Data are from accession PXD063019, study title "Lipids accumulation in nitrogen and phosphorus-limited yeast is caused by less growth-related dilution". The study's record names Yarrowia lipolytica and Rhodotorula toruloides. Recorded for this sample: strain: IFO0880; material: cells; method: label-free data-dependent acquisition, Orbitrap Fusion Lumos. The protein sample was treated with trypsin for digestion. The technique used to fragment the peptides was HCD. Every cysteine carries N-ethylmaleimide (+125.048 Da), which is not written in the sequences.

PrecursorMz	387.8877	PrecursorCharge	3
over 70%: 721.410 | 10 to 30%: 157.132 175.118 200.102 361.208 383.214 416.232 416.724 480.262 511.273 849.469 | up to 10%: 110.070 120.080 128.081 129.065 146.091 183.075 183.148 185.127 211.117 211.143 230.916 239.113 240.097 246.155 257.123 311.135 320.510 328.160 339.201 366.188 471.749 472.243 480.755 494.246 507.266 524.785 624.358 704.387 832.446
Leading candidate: IAQQPLQHAR 99%
Formula: C50H84N18O14
Monoisotopic mass: 1160.6414 Da
Mass error: -0.1 ppm
Backbone bonds with an ion: 9 of 9
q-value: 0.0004
Identified fragments: [(110.070, "immonium H"), (157.132, "a2"), (175.118, "y1"), (183.148, "int PL-CO"), (185.127, "b2"), (200.102, "int AQ"), (211.143, "int PL"), (246.155, "y2"), (257.123, "int QQ"), (328.160, "int AQQ"), (339.201, "int QPL"), (361.208, "y6^2+"), (366.188, "y3-NH3"), (383.214, "y3"), (416.724, "y7-NH3^2+"), (480.755, "y8-NH3^2+"), (494.246, "y4-NH3"), (511.273, "y4"), (524.785, "y9^2+"), (624.358, "y5"), (704.387, "y6-NH3"), (721.410, "y6"), (832.446, "y7-NH3"), (849.469, "y7")]